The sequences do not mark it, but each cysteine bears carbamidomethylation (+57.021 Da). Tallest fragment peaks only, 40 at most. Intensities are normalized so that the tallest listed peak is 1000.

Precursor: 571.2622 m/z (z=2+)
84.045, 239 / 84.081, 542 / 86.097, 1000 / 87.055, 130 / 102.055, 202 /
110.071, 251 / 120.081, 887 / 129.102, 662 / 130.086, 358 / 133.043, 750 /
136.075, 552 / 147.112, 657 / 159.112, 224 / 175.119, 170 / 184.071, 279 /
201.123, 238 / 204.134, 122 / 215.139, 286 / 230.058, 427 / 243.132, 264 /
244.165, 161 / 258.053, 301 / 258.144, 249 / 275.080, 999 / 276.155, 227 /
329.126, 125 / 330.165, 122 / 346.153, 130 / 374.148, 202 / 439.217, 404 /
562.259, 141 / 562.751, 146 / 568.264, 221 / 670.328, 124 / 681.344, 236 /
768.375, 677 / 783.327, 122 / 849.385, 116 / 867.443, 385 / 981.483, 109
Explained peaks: 147.112 (y1), 276.155 (y2), 439.217 (y3), 568.264 (y4), 681.344 (y5), 768.375 (y6), 867.443 (y7), 981.483 (y8), 275.080 (b2), 374.148 (b3), 129.102 (y1-H2O), 130.086 (y1-NH3), 258.144 (y2-H2O), 258.053 (b2-NH3), 133.043 (a1), 346.153 (a3), 562.259 (parent-H2O 2+), 562.751 (parent-NH3 2+), 201.123 (internal-SL), 215.139 (internal-LE-CO), 243.132 (internal-LE), 330.165 (internal-SLE), 84.045 (imm. E-H2O), 84.081 (imm. K-NH3), 86.097 (imm. L/I), 87.055 (imm. N), 102.055 (imm. E), 136.075 (imm. Y)
Top candidate: CNVSLEYEK (99%)
Modifications: only the fixed ones
Error: -2.0 ppm
Bond coverage: 8 of 8
Neutral mass: 1140.510 Da
Residues the ladder does not order: none

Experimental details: Sample from Homo sapiens. The sample: strain: K562; treatment: none (nuclear proteome); extract: nuclear extract, FASP digest; method: label-free, SAX fractionation; fraction: SAX pH 8. Fragmentation method: HCD.